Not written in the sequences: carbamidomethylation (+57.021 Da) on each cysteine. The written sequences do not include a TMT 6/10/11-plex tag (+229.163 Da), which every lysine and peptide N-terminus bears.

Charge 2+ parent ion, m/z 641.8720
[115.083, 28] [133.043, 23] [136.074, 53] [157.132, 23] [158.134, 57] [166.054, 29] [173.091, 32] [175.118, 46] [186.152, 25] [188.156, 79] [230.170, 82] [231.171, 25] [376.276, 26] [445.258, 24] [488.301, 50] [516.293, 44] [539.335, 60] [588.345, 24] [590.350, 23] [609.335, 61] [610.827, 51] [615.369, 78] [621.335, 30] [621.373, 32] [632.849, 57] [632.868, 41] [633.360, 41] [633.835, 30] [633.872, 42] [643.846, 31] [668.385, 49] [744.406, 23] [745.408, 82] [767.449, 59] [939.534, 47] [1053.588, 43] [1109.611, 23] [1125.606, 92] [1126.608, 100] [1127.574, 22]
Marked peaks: 376.276 (y(1)), 539.335 (y(2)), 668.385 (y(3)), 767.449 (y(4)), 939.534 (y(6)), 445.258 (b(2)), 516.293 (b(3)), 615.369 (b(4)), 744.406 (b(5)), 488.301 (a(3)), 632.868 (prec-H2O++), 633.360 (prec-NH3++), 136.074 (Imm-Y), 230.170 (cleaved tag)
What it could be:
1. NTAVEYK (almost certain, 99%)
Formula: C52[13C]8H97N11[15N]2O17
Intensity explained: 38%
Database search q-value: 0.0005
Source protein: Uncharacterized protein (HaLaN_14803, A0A699Z901)
Location: 57-63
Measured neutral mass: 1281.729 Da
Order taken from the database: none

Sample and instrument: The sample: organism: Haematococcus pluvialis; material: extracellular vesicles from culture medium; treatment: high light (350 µmol/m2/s) and sodium acetate (45 mM) stress; extract: exosome protein extraction kit, tryptic peptides; method: TMT labelling, HPLC fractionation, LC-MS/MS. Digest: trypsin.